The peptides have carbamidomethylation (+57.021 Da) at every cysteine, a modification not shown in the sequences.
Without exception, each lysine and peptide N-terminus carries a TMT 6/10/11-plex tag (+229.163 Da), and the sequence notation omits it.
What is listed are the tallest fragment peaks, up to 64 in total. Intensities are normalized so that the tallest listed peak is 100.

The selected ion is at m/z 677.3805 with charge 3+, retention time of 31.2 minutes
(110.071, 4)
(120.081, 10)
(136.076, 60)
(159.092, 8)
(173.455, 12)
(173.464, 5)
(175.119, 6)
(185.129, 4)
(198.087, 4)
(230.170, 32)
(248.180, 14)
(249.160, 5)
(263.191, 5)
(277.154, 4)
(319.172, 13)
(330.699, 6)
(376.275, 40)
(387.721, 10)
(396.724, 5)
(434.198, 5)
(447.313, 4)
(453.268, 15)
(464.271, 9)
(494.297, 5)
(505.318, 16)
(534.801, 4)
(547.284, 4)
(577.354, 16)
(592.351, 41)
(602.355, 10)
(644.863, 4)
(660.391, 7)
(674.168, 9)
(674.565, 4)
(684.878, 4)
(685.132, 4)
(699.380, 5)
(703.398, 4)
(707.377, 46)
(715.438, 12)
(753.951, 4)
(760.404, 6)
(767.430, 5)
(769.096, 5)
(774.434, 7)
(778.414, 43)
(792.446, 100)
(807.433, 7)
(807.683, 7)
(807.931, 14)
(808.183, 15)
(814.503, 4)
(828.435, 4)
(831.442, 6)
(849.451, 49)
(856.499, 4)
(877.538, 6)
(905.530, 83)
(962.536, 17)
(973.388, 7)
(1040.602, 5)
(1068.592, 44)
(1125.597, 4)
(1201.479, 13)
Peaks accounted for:
m/z 376.275: y1
m/z 505.318: y2
m/z 592.351: y3
m/z 707.377: y4
m/z 778.414: y5
m/z 849.451: y6
m/z 962.536: y7
m/z 1125.597: y8
m/z 464.271: b2
m/z 577.354: b3
m/z 792.446: b5
m/z 905.530: b6
m/z 1068.592: b7
m/z 760.404: y5-H2O
m/z 831.442: y6-H2O
m/z 660.391: b4-H2O
m/z 774.434: b5-H2O
m/z 877.538: a6
m/z 1040.602: a7
m/z 185.129: internal IA
m/z 249.160: internal YL-CO
m/z 277.154: internal YL
m/z 136.076: Y immonium
m/z 230.170: tag ion
Suggested sequence: AYLTNLYIAADSEK (secure)
Modified residues: only the fixed ones
Chemical formula: C87[13C]8H150N18[15N]2O28
Precursor mass error: +2.9 ppm
Explained intensity: 70%
Bond coverage: 11 of 13
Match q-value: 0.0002
Taxon: Homo sapiens
Order not shown by the fragments: A1-Y2, T4-N5

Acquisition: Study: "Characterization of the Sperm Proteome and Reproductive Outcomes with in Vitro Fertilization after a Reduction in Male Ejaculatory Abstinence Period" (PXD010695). The sample comes from Homo sapiens. Sample conditions: material: sperm from semen; clinical group: normal. Protein digestion was performed with trypsin. Data were collected with HCD fragmentation on Orbitrap Fusion.